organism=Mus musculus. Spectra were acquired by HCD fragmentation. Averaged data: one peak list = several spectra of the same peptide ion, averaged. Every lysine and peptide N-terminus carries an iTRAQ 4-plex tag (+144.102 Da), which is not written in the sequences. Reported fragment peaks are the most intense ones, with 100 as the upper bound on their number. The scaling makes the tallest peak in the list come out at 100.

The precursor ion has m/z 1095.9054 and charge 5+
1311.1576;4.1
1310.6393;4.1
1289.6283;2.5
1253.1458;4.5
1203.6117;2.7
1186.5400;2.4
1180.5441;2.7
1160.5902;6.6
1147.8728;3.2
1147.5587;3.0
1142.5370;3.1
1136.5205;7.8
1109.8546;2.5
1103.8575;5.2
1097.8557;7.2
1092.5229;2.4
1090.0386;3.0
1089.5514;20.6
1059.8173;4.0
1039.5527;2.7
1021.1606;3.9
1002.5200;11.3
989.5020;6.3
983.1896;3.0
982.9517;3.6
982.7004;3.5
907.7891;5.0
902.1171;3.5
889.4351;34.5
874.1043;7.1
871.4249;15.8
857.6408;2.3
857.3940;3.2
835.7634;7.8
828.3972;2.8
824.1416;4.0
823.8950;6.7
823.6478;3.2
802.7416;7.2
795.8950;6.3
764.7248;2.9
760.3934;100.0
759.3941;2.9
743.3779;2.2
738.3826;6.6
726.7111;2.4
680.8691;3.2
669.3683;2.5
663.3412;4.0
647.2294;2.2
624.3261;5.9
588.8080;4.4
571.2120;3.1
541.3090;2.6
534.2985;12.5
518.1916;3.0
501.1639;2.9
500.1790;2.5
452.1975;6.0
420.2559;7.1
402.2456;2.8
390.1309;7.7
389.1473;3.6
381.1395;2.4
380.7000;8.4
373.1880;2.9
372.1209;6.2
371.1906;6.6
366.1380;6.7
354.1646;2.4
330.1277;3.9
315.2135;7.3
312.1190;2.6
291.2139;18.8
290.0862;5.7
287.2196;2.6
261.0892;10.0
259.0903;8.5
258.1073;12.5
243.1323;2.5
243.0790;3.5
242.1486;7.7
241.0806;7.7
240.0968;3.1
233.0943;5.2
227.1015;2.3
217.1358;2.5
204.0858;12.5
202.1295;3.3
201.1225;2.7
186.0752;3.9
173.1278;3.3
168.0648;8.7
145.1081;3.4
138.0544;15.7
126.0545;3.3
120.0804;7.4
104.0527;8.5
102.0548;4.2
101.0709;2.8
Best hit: GLPEQLQEHAIDDKDTVNNVDTSSS(ph)DFTMLQEMEEASLEPENEK (confidence 25%) / GLPEQLQEHAIDDKDTVNNVDTS(ph)SSDFTMLQEMEEASLEPENEK (confidence 25%) / GLPEQLQEHAIDDKDTVNNVDTSS(ph)SDFTMLQEMEEASLEPENEK (confidence 25%) / GLPEQLQEHAIDDKDTVNNVDTSSSDFT(ph)MLQEMEEASLEPENEK (confidence 10%) / none of these (confidence 15%)
Same sequence; the site is what is uncertain.
Source protein: Scaffold attachment factor B1 (Safb, D3YXK2)
Protein positions: 173-216
Protein's organism: Mus musculus
Annotated peaks (first sequence): imm(Q) (101.07), imm(E) (102.05), imm(M) (104.05), imm(F) (120.08), intact tag (145.11), internal-TV-28 (173.13), internal-TV (201.12), b1 (202.13), internal-PE (227.10), internal-TM (233.09), internal-EQ-18 (240.10), internal-EE-18 (241.08), internal-QL (242.15), internal-EM-18 (243.08), internal-LE (243.13), internal-EQ (258.11), internal-EE (259.09), internal-EM (261.09), a2 (287.22), y1 (291.21), internal-EEA-18 (312.12), b2 (315.21), internal-EEA (330.13), internal-EQL (371.19), internal-EME-18 (372.12), internal-MLQ (373.19), y5^2 (380.70), internal-QEM (389.15), internal-EME (390.13), y2-18 (402.25), y2 (420.26), internal-QEME (518.19), y3 (534.30), b4 (541.31), b9^2 (588.81), b10^2 (624.33), y4 (663.34), b5 (669.37), b11^2 (680.87), b17^3 (726.71), b12^2 (738.38), y5 (760.39), b18^3 (764.72), b13^2 (795.90), b19^3 (802.74), b20^3 (835.76), y6-18 (871.42), b21^3 (874.10), y6 (889.44), b22^3 (907.79), b15^2 (989.50), y7 (1002.52), b8 (1039.55), b26^3 (1059.82), y8 (1089.55), y9 (1160.59), b19^2 (1203.61), b20^2 (1253.15), y10 (1289.63)